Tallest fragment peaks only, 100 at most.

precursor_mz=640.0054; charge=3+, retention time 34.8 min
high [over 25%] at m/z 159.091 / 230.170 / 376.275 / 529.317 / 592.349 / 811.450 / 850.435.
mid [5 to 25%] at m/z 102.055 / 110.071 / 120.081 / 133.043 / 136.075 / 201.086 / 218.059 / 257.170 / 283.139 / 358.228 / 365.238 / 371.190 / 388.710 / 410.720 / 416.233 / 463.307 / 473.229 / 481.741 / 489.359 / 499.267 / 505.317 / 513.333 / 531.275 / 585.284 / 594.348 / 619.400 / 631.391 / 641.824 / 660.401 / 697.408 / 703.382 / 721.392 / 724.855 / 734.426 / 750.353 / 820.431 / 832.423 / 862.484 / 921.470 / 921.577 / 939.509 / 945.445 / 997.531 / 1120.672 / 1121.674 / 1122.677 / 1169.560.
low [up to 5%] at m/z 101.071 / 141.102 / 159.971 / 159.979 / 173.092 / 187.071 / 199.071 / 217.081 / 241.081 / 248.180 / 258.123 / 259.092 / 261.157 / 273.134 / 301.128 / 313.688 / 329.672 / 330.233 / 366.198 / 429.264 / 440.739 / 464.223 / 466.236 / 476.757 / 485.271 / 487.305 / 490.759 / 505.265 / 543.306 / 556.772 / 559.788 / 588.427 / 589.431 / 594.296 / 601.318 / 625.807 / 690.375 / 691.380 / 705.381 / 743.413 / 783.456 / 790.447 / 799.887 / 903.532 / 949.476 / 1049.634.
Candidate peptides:
1. (tmt)-GELPANWAEESEK(tmt) [0.99]
Modifications: a TMT 6/10/11-plex tag on the N-terminus and a TMT 6/10/11-plex tag on K13 | Chemical formula: C79[13C]8H134N18[15N]2O28 | Monoisotopic mass: 1916.9886 Da | Precursor mass error: +3.0 ppm | Share of listed intensity explained: 53% | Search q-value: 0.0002 | Observed mass: 1916.994 Da | Residues whose order the peaks leave open: G1-E2, P4-A5
Assigned peaks: 159.091 imm(W); 376.275 y1; 811.450 b6; 592.349 y3; 230.170 tag ion; 529.317 b3; 850.435 y5; 721.392 y4; 505.317 y2; 697.408 b5; 921.470 y6; 283.139 PAN internal; 832.423 y5-H2O; 201.086 AE internal; 997.531 b7; 102.055 imm(E); 416.233 b2; 703.382 y4-H2O; 173.092 AE-CO internal; 259.092 EE internal; 241.081 EE-H2O internal; 487.305 y2-H2O; 301.128 NW internal; 783.456 a6; 273.134 NW-CO internal; 199.071 ES-H2O internal; 217.081 ES internal; 258.123 WA internal

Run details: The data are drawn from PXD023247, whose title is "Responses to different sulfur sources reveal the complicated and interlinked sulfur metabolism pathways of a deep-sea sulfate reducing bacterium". Taxon: Oceanidesulfovibrio marinus. Experimental condition: run type: fraction series; strain: CS1; material: cells. Digest: trypsin. Instrument: Q Exactive Plus (fragmentation by HCD).